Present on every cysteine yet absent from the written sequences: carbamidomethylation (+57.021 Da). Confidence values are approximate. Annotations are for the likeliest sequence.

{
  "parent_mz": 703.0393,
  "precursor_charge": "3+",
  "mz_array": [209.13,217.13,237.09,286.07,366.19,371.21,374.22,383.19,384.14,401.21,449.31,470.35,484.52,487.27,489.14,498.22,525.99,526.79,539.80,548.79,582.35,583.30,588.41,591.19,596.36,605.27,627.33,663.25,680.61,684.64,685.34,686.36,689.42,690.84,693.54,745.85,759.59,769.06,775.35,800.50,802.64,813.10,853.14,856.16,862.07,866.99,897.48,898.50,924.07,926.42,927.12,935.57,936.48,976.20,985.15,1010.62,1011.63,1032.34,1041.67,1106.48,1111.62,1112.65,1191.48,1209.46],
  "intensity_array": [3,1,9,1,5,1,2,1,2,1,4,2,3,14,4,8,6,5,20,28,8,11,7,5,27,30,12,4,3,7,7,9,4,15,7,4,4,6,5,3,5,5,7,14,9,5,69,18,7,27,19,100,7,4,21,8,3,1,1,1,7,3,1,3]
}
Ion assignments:
374.22  y3 +NLK
800.50  y7
897.48  y8 +P
449.31  y8++
1010.62  y9 +L
1111.62  y10 +T
769.06  y15++
862.07  y16++ +W
935.57  y17++ +F
985.15  y18++ +V
237.09  b2 +HV
384.14  b3 +F
627.33  b5 +WG
498.22  b9++
548.79  b10++ +T
1209.46  b11 +L
605.27  b11++
689.42  b13++ +PA
745.85  b14++ +L
866.99  b16++ +LE
924.07  b17++ +N
926.42  y17-H2O++
366.19  b3-H2O
539.80  b10-H2O++
596.36  b11-H2O++
209.13  a2
686.36  a6
898.50  y8 M+1
1011.63  y9 M+1
1112.65  y10 M+1
Match: HVFWGSGSHTLPALLENLK isolated at M+1, probable
Formula: C98H148N26O26
Calculated monoisotopic mass: 2105.1058 Da
Residues whose order the peaks leave open: S6-H9, L15-E16, L18-K19

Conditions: Species of origin: Homo sapiens. Recorded for this sample: strain: 293T; material: cell lysate; extract: streptavidin affinity purification. Proteins were proteolysed with trypsin. MS instrument: LTQ Orbitrap Velos. Fragment masses are of low resolution, good to about 0.5 m/z.